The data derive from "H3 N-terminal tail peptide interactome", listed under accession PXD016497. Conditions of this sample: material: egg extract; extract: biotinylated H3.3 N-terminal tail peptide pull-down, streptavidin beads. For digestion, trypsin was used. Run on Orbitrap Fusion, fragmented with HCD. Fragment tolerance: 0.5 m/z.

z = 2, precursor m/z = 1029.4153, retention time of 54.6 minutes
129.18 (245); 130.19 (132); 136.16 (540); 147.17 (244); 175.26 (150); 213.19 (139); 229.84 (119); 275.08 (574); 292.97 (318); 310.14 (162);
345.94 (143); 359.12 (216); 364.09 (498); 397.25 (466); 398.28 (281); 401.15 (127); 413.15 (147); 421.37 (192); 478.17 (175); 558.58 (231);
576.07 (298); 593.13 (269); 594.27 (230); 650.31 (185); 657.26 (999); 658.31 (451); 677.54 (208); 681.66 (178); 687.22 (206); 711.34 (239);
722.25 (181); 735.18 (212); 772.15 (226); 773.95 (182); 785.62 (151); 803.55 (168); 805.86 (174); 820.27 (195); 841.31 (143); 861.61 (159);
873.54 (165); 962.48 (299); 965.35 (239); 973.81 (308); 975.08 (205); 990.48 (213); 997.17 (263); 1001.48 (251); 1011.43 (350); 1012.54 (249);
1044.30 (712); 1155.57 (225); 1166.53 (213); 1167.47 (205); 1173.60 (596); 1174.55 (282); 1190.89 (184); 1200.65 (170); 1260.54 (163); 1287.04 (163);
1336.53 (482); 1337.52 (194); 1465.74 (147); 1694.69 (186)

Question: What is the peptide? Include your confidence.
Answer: [+42.0106]-SYANDEYEGSQDPYSYK - secure

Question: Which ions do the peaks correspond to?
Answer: 129.18 y1-H2O | 136.16 immonium Y | 147.17 y1 | 275.08 b2-H2O | 292.97 b2 | 310.14 y2 | 345.94 b3-H2O | 364.09 b3 | 397.25 y3 | 478.17 b4 | 576.07 b5-NH3 | 593.13 b5 | 657.26 y5 | 658.31 y5 iso1 | 722.25 b6 | 772.15 y6 | 997.17 b8-NH3 | 1044.30 y9 | 1173.60 y10 | 1174.55 y10 iso1 | 1336.53 y11 | 1337.52 y11 iso1 | 1465.74 y12 | 1694.69 y14

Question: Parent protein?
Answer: Eukaryotic translation initiation factor 3 subunit L (EIF3L, A0A974D2F1), residues 2 to 18.